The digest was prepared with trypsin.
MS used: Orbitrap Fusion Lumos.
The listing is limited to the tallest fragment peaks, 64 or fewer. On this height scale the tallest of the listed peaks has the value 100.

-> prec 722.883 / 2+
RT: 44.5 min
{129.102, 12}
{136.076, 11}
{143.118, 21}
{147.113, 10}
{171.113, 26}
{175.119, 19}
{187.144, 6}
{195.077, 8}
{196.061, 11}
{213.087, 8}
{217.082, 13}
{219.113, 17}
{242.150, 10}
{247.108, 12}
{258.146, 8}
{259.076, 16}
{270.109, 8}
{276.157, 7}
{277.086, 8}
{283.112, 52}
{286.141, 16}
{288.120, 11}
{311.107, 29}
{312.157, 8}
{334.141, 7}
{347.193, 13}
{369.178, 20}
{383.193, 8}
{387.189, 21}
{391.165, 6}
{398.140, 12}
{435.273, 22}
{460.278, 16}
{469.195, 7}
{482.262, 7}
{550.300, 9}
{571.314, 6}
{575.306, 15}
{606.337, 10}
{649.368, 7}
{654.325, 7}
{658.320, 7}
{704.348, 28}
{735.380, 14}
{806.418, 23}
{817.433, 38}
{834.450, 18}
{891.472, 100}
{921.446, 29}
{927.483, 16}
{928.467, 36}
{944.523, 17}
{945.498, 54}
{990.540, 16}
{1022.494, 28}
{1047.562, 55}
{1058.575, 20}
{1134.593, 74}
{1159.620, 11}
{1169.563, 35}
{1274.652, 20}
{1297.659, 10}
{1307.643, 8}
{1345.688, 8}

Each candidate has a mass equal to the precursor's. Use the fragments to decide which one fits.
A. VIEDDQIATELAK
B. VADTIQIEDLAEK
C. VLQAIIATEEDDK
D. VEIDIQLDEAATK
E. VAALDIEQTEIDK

Best fit: B

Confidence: 99%
Peak labels:
mz,ion
945.50,y8
817.43,y7
928.47,y8-NH3
704.35,y6
171.11,b2
143.12,a2
387.19,b4
1058.58,y9
1274.65,y11
369.18,b4-H2O
286.14,b3
927.48,y8-H2O
460.28,y4
575.31,y5
347.19,y3
129.10,y1-H2O
1159.62,y10
288.12,int. ADT
147.11,y1
270.11,int. ADT-H2O
1345.69,y12
258.15,a3
482.26,b5-H2O
276.16,y2
571.31,y10-H2O²⁺